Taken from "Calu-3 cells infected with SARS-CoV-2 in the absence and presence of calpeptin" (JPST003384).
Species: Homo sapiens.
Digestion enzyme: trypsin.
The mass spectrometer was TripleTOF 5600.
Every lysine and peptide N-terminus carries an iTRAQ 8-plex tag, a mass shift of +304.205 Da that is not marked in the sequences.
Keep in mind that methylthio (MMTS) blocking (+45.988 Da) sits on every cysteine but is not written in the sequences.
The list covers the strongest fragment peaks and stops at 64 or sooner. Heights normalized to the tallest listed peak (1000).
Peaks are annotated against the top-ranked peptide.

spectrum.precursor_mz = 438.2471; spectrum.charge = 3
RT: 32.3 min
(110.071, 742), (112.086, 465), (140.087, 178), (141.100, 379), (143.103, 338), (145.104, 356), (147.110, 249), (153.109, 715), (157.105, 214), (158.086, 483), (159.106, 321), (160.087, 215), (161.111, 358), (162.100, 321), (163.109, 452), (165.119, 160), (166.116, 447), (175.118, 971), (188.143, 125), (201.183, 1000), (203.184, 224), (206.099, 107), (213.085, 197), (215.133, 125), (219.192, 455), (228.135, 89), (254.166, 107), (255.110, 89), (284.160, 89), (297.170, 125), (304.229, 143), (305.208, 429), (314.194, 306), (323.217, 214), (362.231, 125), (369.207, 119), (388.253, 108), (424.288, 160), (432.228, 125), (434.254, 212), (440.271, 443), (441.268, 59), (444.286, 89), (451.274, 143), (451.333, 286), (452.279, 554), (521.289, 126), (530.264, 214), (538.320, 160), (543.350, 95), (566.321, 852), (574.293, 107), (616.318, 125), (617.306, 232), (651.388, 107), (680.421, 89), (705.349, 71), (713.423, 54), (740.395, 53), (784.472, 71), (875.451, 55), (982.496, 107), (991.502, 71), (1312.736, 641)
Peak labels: 112.086 imm. R-NH3, 175.118 y1, 314.194 y2-NH3, 424.288 a1, 452.279 b1, 530.264 y4-NH3, 566.321 b2, 616.318 y5-H2O
Proposed peptides:
1. FNISTDRR (95%)
Modified residues: only the fixed ones
Formula: C49[13C]7H93N18[15N]O17
Monoisotopic mass: 1311.7202 Da
Error: -0.6 ppm
Explained intensity: 22%
Bonds covered: 3 of 7
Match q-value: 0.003
From protein: Cold shock domain-containing protein E1 (CSDE1, O75534)
Order not shown by the fragments: I3-R7